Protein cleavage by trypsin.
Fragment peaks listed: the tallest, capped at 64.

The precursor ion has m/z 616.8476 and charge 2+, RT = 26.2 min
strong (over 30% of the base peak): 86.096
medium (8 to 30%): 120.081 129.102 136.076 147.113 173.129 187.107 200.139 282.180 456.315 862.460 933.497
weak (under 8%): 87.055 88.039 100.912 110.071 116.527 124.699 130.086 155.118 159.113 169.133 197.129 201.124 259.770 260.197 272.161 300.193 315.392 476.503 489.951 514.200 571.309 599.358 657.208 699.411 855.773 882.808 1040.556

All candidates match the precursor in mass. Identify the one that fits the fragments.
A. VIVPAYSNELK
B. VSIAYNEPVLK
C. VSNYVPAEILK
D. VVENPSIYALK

B, i.e. VSIAYNEPVLK. Matches among the b and y ions: 2 for A, 8 for B, 3 for C and 2 for D.

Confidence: almost certain, 99%
Fragment annotation: 86.096: Imm-L/I, 87.055: Imm-N, 129.102: y(1)-H2O, 130.086: y(1)-NH3, 136.076: Imm-Y, 147.113: y(1), 159.113: a(2), 169.133: PV-CO internal, 173.129: SI-CO internal, 187.107: b(2), 197.129: PV internal, 201.124: SI internal, 260.197: y(2), 272.161: SIA internal, 282.180: b(3)-H2O, 300.193: b(3), 456.315: y(4), 699.411: y(6), 862.460: y(7), 933.497: y(8)